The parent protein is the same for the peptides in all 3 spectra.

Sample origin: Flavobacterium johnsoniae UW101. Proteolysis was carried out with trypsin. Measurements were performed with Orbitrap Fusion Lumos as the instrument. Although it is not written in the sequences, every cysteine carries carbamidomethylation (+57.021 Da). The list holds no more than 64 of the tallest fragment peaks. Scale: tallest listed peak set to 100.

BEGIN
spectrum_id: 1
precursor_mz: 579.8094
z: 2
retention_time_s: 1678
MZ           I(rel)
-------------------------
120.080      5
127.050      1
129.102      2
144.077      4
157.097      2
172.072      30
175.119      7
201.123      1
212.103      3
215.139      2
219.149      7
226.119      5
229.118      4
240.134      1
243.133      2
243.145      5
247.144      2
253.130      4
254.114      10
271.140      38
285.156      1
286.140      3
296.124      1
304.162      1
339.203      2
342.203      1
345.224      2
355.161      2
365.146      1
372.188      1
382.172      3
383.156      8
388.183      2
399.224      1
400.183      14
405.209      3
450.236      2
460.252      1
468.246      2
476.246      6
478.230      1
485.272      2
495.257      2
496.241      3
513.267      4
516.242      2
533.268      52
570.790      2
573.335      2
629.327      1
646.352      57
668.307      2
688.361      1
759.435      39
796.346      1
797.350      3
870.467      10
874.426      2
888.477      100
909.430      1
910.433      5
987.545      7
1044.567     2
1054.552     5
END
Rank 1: NGVEIIGATER
Confidence: near certain
Ions assigned: internal-GV-CO 129.102 | a2 144.077 | internal-GV 157.097 | b2 172.072 | y1 175.119 | internal-VE-CO 201.123 | internal-EI-CO 215.139 | internal-VE 229.118 | internal-EI 243.133 | a3 243.145 | b3-H2O 253.130 | b3-NH3 254.114 | b3 271.140 | internal-GVE 286.140 | y2 304.162 | internal-VEI 342.203 | a4 372.188 | b4-H2O 382.172 | b4-NH3 383.156 | y3-NH3 388.183 | internal-GVEI 399.224 | b4 400.183 | y3 405.209 | y4 476.246 | y9-H2O^2 485.272 | b5-H2O 495.257 | b5-NH3 496.241 | b5 513.267 | y5-NH3 516.242 | y5 533.268 | y6-NH3 629.327 | y6 646.352 | y7 759.435 | y8-H2O 870.467 | y8 888.477 | y9 987.545 | y10 1044.567

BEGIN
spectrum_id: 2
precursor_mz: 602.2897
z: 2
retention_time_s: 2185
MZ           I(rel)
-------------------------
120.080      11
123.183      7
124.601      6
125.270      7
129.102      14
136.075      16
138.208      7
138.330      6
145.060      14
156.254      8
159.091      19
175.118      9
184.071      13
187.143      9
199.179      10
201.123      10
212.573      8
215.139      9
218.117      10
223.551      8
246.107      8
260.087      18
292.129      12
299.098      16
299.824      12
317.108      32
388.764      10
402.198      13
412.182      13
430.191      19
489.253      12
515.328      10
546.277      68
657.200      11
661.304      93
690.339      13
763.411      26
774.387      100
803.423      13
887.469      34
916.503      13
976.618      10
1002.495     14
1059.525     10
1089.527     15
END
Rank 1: GSGDIIDGWQR
Confidence: near certain
Ions assigned: b2 145.060 | W immonium 159.091 | y1 175.118 | b3-H2O 184.071 | internal-SGD 260.087 | b4-H2O 299.098 | b4 317.108 | a5 402.198 | b5-H2O 412.182 | b5 430.191 | y3 489.253 | y4 546.277 | y5 661.304 | y6 774.387 | y7 887.469 | y8 1002.495 | y9 1059.525

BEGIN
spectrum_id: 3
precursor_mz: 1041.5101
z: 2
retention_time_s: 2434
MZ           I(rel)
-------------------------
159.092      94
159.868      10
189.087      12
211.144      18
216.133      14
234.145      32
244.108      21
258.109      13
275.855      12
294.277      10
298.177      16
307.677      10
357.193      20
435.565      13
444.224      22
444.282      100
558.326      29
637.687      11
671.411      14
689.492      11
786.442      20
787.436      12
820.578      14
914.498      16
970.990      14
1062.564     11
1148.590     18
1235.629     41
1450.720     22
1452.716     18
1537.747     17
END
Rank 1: IGWSTSSQSSFQDLNPLSK
Confidence: near certain
Ions assigned: W immonium 159.092 | internal-ST 189.087 | internal-PL 211.144 | y2-H2O 216.133 | y2 234.145 | internal-GW 244.108 | internal-PLS 298.177 | b3 357.193 | b4 444.224 | y4 444.282 | y5 558.326 | y6 671.411 | y7 786.442 | y8 914.498 | y10 1148.590 | y11 1235.629 | y13 1450.720 | y14 1537.747

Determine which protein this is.
PKD domain containing protein (Fjoh_0604, A5FMD4).

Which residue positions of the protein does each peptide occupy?
IGWSTSSQSSFQDLNPLSK (209-227), NGVEIIGATER (491-501), GSGDIIDGWQR (1176-1186).

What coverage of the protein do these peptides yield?
The sequence coverage is 41 of 1290 residues, equal to 3%.